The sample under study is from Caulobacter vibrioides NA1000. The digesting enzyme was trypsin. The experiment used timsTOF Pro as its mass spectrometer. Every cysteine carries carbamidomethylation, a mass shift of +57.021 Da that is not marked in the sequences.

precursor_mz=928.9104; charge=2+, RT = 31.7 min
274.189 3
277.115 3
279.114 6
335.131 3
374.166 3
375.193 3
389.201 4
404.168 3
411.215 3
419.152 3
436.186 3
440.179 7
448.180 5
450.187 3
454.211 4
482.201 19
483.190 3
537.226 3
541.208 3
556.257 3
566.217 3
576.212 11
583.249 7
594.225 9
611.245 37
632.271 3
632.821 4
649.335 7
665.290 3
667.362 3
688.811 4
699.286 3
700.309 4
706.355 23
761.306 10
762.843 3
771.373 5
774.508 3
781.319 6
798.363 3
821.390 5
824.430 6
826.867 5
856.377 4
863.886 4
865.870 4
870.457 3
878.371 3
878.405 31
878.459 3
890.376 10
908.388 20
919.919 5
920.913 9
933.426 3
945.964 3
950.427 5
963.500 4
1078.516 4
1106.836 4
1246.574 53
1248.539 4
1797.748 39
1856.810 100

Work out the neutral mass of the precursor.
Taking the proton mass 1.00728 off the m/z and then multiplying by 2 gives 1855.806 Da.

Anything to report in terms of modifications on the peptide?
No, none to report.

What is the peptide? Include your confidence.
GNYFEPAEAGDGPYDVR
Posterior probability: 0.99

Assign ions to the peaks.
y2 274.19, b3 335.13, a4 454.21, b4 482.20, a5 583.25, b5-NH3 594.23, b5 611.25, y5 649.34, y6 706.36, y7 821.39, y8 878.41, b8-H2O 890.38, b8 908.39, precursor-H2O^2+ 919.92, y12 1246.57, precursor 1856.81